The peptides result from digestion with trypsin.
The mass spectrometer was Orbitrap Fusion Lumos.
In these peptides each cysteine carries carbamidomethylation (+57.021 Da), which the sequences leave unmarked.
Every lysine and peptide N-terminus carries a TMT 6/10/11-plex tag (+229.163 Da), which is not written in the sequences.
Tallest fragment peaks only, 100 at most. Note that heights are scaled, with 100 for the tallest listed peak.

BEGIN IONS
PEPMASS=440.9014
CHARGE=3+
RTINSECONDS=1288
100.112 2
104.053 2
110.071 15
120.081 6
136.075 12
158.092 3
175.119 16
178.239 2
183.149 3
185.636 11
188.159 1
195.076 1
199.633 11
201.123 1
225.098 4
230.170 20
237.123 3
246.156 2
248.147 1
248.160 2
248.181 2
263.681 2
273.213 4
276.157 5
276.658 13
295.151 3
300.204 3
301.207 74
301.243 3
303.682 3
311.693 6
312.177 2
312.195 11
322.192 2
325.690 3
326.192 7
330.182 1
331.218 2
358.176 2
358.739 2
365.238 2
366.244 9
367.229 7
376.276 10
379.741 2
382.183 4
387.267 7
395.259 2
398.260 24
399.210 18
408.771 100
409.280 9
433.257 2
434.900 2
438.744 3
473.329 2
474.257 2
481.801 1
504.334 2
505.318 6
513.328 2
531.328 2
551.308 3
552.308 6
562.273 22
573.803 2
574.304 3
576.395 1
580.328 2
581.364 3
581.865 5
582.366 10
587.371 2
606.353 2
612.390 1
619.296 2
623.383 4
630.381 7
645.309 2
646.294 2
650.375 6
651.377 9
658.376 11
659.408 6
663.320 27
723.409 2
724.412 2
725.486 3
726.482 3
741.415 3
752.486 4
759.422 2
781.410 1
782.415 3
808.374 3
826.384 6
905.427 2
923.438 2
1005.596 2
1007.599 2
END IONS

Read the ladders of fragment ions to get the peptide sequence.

The precursor m/z of 440.9014 at charge 3+ translates to a neutral mass of 1319.682 Da.

With water plus a proton (19.018) as the starting point, the y ladder from the C-terminus reads:
y1 175.119: +156.101 = R
y2 312.177: +137.058 = H
y3 399.210: +87.033 = S
y4 562.273: +163.063 = Y
y5 663.320: +101.047 = T
y6 826.384: +163.064 = Y
y7 923.438: +97.054 = P
MH+ minus the last y ion: 397.25 = a gap, perhaps A + P, after taking off the terminal +229.16

b ions: N-terminus first, starting mass one proton (1.007):
b1 301.207: +300.200 = A with the terminal +229.16
b2 398.260: +97.053 = P
b4 658.376: +260.116 = a gap, perhaps L/I + M(+15.99), or P + Y
b5 759.422: +101.046 = T

Match: APPYTYSHR, calculated mass 1319.683 Da.

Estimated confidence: almost certain, 99%
Ions assigned:
110.07,immonium H
136.08,immonium Y
158.09,y1-NH3
175.12,y1
230.17,whole tag
273.21,a1
295.15,y2-NH3
301.21,b1
312.18,y2
358.18,internal-PPY
382.18,y3-NH3
398.26,b2
399.21,y3
434.90,p-H2O^3+
562.27,y4
630.38,a4
645.31,y5-H2O
646.29,y5-NH3
658.38,b4
663.32,y5
741.42,b5-H2O
759.42,b5
808.37,y6-H2O
826.38,y6
905.43,y7-H2O
923.44,y7